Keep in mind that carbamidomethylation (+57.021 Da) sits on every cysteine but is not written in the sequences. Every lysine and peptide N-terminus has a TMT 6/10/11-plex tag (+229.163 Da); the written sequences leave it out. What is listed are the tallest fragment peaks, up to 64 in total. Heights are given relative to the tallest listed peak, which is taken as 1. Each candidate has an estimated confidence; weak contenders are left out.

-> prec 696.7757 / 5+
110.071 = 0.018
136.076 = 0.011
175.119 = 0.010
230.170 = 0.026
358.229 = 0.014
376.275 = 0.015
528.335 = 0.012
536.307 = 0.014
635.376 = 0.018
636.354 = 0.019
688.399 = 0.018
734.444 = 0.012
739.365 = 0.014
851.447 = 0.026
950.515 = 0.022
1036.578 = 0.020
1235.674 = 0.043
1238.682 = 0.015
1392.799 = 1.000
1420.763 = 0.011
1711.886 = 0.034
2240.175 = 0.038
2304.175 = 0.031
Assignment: YAATSQVLLPSKDVM[Oxidation]QGTDEHVVCK
Confidence: 0.90
Modified residues: oxidation on M15 | Elemental formula: C143[13C]12H254N35[15N]3O47S2 | Mass error: +0.4 ppm | Matched intensity: 17% | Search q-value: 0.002 | Protein: Immunoglobulin heavy constant mu (IGHM, P01871) | Precursor neutral mass: 3478.842 Da | Order not fixed by the main ion series: Y1-T4, S5-Q6, P10-H21
Peak labels:
376.275	y(1)
536.307	y(2)
635.376	y(3)
734.444	y(4)
2304.175	y(16)
636.354	b(4)
851.447	b(6)
950.515	b(7)
2240.175	y(16)-CH4SO
110.071	imm. H
136.076	imm. Y
230.170	tag ion

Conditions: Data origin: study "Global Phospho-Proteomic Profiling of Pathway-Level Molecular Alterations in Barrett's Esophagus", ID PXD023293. The material is from Homo sapiens. The sample: material: esophageal biopsy; multiplexed: Barrett's esophagus, paired adjacent normal and non-Barrett's control biopsies. The digesting enzyme was trypsin. These spectra were measured on Q Exactive HF-X. The peak lists were processed by MaxQuant, which moves fragments of known charge to their 1+ m/z.